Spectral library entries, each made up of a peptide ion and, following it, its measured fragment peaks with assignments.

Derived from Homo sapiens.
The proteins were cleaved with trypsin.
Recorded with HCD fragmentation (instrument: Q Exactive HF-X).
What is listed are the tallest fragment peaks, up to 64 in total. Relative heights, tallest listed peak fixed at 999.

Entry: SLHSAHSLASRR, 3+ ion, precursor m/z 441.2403
101.071 (rel. int. 91)
105.026 (rel. int. 46)
110.072 (rel. int. 999) <imm H>
112.087 (rel. int. 82) <imm R-NH3>
129.065 (rel. int. 63)
129.102 (rel. int. 607)
130.087 (rel. int. 189)
136.076 (rel. int. 67)
138.066 (rel. int. 50)
147.113 (rel. int. 356)
156.077 (rel. int. 59)
167.082 (rel. int. 179)
173.128 (rel. int. 506) <a2>
175.119 (rel. int. 281) <y1>
195.076 (rel. int. 138)
201.123 (rel. int. 54) <b2>
217.082 (rel. int. 52)
220.580 (rel. int. 166)
225.098 (rel. int. 89)
225.516 (rel. int. 51)
225.543 (rel. int. 47)
240.134 (rel. int. 55)
244.163 (rel. int. 48)
260.077 (rel. int. 57)
260.197 (rel. int. 84)
267.115 (rel. int. 111)
295.108 (rel. int. 66)
296.133 (rel. int. 68) <int(HSA)>
300.610 (rel. int. 54)
304.162 (rel. int. 59)
317.156 (rel. int. 45) <b6²⁺>
320.171 (rel. int. 59) <b3-H2O>
338.181 (rel. int. 89) <b3>
361.722 (rel. int. 73)
368.531 (rel. int. 255)
374.536 (rel. int. 838) <y10³⁺>
377.218 (rel. int. 238)
399.718 (rel. int. 91)
400.213 (rel. int. 68)
408.719 (rel. int. 46)
412.229 (rel. int. 102) <y11³⁺>
413.736 (rel. int. 59) <y7²⁺>
423.205 (rel. int. 52)
431.719 (rel. int. 347)
432.214 (rel. int. 141)
432.704 (rel. int. 64)
449.250 (rel. int. 115) <y8²⁺>
489.281 (rel. int. 46) <y4>
492.693 (rel. int. 44)
492.769 (rel. int. 586) <y9²⁺>
517.317 (rel. int. 44)
552.290 (rel. int. 78) <y10-H2O²⁺>
552.782 (rel. int. 62) <y10-NH3²⁺>
561.300 (rel. int. 462) <y10²⁺>
585.373 (rel. int. 60)
603.347 (rel. int. 88)
604.343 (rel. int. 78)
605.347 (rel. int. 114)
647.377 (rel. int. 46)
675.331 (rel. int. 55)
752.328 (rel. int. 61)
792.477 (rel. int. 55)
794.055 (rel. int. 45)
1037.301 (rel. int. 47)
Conf.: 99%

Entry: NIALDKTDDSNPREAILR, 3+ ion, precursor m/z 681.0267
141.102 (rel. int. 67)
147.112 (rel. int. 100)
155.118 (rel. int. 78)
157.133 (rel. int. 73) <int(IA-CO)>
158.093 (rel. int. 56) <y1-NH3>
169.096 (rel. int. 73)
175.119 (rel. int. 221) <y1>
183.112 (rel. int. 64)
183.149 (rel. int. 62)
185.128 (rel. int. 118) <int(IA)>
187.142 (rel. int. 47)
199.144 (rel. int. 47)
200.119 (rel. int. 54)
200.139 (rel. int. 999) <a2>
201.123 (rel. int. 71)
211.107 (rel. int. 55) <b2-NH3>
221.516 (rel. int. 71)
223.156 (rel. int. 149)
228.134 (rel. int. 565) <b2>
240.133 (rel. int. 114)
242.112 (rel. int. 50)
251.149 (rel. int. 196)
254.149 (rel. int. 61)
299.171 (rel. int. 314) <b3>
313.149 (rel. int. 57)
329.189 (rel. int. 51)
380.188 (rel. int. 49)
384.185 (rel. int. 68)
478.730 (rel. int. 82)
485.281 (rel. int. 57)
527.273 (rel. int. 48)
528.300 (rel. int. 327) <y9²⁺>
542.324 (rel. int. 102)
556.305 (rel. int. 126)
581.635 (rel. int. 49) <y15³⁺>
585.813 (rel. int. 170) <y10²⁺>
605.317 (rel. int. 256) <y16³⁺>
607.316 (rel. int. 57)
610.860 (rel. int. 64)
643.332 (rel. int. 140) <y11²⁺>
646.336 (rel. int. 120)
655.370 (rel. int. 94) <b6>
675.346 (rel. int. 104) <precursor-NH3³⁺>
693.851 (rel. int. 256) <y12²⁺>
751.379 (rel. int. 88)
757.898 (rel. int. 325) <y13²⁺>
783.424 (rel. int. 92)
815.412 (rel. int. 550) <y14²⁺>
819.393 (rel. int. 118)
868.908 (rel. int. 53)
871.951 (rel. int. 409) <y15²⁺>
873.499 (rel. int. 98)
877.481 (rel. int. 50)
886.474 (rel. int. 56)
894.979 (rel. int. 58)
895.467 (rel. int. 95)
898.948 (rel. int. 76)
899.468 (rel. int. 170)
907.470 (rel. int. 755) <y16²⁺>
1010.478 (rel. int. 62)
1083.651 (rel. int. 174)
1877.763 (rel. int. 68)
1878.464 (rel. int. 55)
1879.017 (rel. int. 51)
Conf.: 99%